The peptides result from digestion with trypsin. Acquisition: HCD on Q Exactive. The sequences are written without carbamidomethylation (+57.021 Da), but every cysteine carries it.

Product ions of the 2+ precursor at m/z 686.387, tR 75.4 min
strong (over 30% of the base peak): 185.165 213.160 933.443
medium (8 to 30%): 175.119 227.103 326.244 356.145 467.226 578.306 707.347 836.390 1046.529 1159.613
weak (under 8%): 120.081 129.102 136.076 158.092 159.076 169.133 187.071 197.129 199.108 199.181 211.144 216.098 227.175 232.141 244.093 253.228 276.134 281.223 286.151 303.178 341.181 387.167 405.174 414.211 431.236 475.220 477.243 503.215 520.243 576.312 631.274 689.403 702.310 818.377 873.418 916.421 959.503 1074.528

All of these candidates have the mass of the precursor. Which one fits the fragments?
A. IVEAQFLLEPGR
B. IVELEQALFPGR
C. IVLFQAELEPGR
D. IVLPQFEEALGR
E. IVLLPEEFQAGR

Answer: E

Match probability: 99%
Assigned peaks:
  120.081 imm F
  158.092 y1-17
  175.119 y1
  185.165 a2
  199.108 internal PE-28
  199.181 internal LL-28
  211.144 internal LP
  213.160 b2
  227.103 internal PE
  227.175 internal LL
  232.141 y2
  276.134 internal FQ
  286.151 y3-17
  303.178 y3
  326.244 b3
  356.145 internal PEE
  387.167 internal EFQ-18
  405.174 internal EFQ
  414.211 y4-17
  431.236 y4
  467.226 y8^2+
  503.215 internal PEEF
  578.306 y5
  631.274 internal PEEFQ
  702.310 internal PEEFQA
  707.347 y6
  818.377 y7-18
  836.390 y7
  916.421 y8-17
  933.443 y8
  1046.529 y9
  1159.613 y10